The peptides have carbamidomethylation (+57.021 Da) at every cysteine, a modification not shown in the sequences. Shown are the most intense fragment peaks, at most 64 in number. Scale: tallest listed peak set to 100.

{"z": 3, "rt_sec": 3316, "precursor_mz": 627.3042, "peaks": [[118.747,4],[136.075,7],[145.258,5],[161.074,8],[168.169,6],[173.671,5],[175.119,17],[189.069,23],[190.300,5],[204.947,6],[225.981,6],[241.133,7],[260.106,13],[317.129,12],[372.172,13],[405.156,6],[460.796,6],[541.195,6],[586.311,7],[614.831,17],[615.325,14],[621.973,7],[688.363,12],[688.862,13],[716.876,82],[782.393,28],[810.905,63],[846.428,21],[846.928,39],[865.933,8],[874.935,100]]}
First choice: MGAGMGFGLERMAAPIDR - 99%
Calculated mass: 1878.8903 Da; Matched intensity: 81%; Bonds covered: 9 of 17; Protein: Heterogeneous nuclear ribonucleoprotein M (HNRNPM, P52272); Residues: 486-503; Protein's organism: Homo sapiens; Order taken from the database: L9-D17
Marked peaks: a2 161.074, y1 175.119, b2 189.069, b3 260.106, b4 317.129, y10++ 586.311, y11++ 614.831, y12++ 688.363, y12++ isotope 688.862, y13++ 716.876, y14++ 782.393, y15++ 810.905, y16++ 846.428, y16++ isotope 846.928, y17-H2O++ 865.933, y17++ 874.935

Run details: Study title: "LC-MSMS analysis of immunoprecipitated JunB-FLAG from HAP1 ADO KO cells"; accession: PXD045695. Sample origin: Homo sapiens. Experimental condition: strain: HAP1; material: cells; genotype: ADO knockout, transfected with JUNB-FLAG plasmid; health: chronic myelogenous leukemia derived cell line; treatment: non-targeting control siRNA; dose: 25 nM siRNA; medium: IMDM; extract: JUNB-FLAG immunoprecipitation (Flag-Trap), Arg-C digest. The fragmentation method was HCD, and the measurements were made on Orbitrap Eclipse.